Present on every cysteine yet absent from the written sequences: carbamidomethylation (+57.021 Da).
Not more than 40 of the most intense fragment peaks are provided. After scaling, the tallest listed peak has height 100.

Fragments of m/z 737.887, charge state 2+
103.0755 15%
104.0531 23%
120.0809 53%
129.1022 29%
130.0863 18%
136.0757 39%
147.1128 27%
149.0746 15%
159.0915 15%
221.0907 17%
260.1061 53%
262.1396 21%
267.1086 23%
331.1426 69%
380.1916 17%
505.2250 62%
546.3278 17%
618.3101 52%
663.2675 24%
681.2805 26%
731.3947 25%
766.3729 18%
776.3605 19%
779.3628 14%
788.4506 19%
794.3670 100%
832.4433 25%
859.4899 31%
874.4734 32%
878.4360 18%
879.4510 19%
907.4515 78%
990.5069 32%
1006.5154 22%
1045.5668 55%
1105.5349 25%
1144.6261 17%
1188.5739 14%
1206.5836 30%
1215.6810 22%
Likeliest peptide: MQAVWAIESQIAK, 0.99
Modified residues: none | Theoretical neutral mass: 1473.7650 Da | Cleavages seen: 7 of 12 | Species: Segatella baroniae | Neutral mass: 1473.759 Da | Order taken from the database: M1-Q2, I7-E8, S9-A12
Peak annotations: 147.1128 = y1 | 546.3278 = y5 | 788.4506 = y7 | 859.4899 = y8 | 1045.5668 = y9 | 1144.6261 = y10 | 1215.6810 = y11 | 260.1061 = b2 | 331.1426 = b3 | 129.1022 = y1-H2O | 130.0863 = y1-NH3 | 104.0531 = imm M | 159.0915 = imm W

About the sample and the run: The sample is from Segatella baroniae B14. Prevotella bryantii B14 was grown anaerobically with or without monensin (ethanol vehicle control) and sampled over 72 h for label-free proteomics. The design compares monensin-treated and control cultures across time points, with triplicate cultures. Digested with trypsin. Spectra were recorded on Q Exactive HF using HCD fragmentation.